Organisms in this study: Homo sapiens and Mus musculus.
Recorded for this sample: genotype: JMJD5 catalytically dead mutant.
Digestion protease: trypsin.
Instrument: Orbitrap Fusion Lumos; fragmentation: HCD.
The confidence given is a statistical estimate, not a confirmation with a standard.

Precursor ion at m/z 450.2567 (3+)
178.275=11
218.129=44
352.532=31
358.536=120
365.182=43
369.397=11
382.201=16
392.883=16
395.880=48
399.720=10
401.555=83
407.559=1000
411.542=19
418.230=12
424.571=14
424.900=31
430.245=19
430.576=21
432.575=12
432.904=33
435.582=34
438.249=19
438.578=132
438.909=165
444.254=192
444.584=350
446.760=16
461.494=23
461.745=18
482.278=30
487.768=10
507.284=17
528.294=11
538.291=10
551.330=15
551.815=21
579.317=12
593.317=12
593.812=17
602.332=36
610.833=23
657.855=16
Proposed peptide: QTRAGQRTRFK
Estimated confidence: 0.90
PTMs: none
Calculated monoisotopic mass: 1347.7484 Da
Error: -0.1 ppm
Share of listed intensity explained: 24%
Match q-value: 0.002
Neutral mass: 1347.748 Da
Order not shown by the fragments: Q1-R3, G5-R7, T8-R9, F10-K11
Annotated peaks: [(444.584, "precursor-NH3^3"), (444.254, "precursor-H2O^3"), (482.278, "y8^2"), (551.815, "y9-NH3^2"), (438.249, "y7-NH3^2"), (446.760, "y7^2"), (551.330, "y4"), (593.317, "b10-NH3^2"), (528.294, "b9^2"), (399.720, "b7^2")]